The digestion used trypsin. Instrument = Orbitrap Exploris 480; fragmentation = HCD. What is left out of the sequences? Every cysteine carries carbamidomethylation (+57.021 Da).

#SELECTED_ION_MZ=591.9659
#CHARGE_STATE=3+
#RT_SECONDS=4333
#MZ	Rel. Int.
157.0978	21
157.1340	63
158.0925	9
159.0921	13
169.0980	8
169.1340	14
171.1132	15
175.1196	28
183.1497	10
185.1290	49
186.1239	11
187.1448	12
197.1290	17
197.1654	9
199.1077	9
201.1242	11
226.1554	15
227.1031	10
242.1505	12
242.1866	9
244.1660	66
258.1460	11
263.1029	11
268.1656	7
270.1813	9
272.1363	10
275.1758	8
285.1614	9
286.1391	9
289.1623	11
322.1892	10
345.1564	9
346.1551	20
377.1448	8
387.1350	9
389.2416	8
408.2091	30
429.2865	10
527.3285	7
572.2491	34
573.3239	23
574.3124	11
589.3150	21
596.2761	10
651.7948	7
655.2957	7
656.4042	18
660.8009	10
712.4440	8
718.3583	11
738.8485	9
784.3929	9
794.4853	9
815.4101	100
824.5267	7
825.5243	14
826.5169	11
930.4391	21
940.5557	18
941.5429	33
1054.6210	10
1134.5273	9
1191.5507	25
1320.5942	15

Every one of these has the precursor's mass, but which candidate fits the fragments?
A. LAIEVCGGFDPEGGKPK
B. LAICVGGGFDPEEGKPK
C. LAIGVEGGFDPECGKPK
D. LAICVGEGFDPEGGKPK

Best fit: C
Matched b and y ions: 4 for A, 4 for B, 14 for C and 4 for D.

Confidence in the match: 0.99
What each peak is: 157.0978 [internal-GV]; 157.1340 [a(2)]; 171.1132 [internal-IG]; 185.1290 [b(2)]; 186.1239 [internal-GK]; 199.1077 [internal-PE-CO]; 226.1554 [y(2)-H2O]; 227.1031 [internal-PE]; 242.1505 [internal-AIG]; 244.1660 [y(2)]; 263.1029 [internal-FD]; 270.1813 [internal-IGV]; 286.1391 [internal-GVE]; 346.1551 [internal-CGK]; 377.1448 [internal-GGFD]; 387.1350 [internal-PEC]; 408.2091 [y(7)++]; 429.2865 [y(4)]; 572.2491 [internal-PECGK]; 589.3150 [y(5)]; 596.2761 [y(11)++]; 651.7948 [y(12)-H2O++]; 660.8009 [y(12)++]; 718.3583 [y(6)]; 738.8485 [y(14)++]; 815.4101 [y(7)]; 930.4391 [y(8)]; 1134.5273 [y(10)]; 1191.5507 [y(11)]; 1320.5942 [y(12)]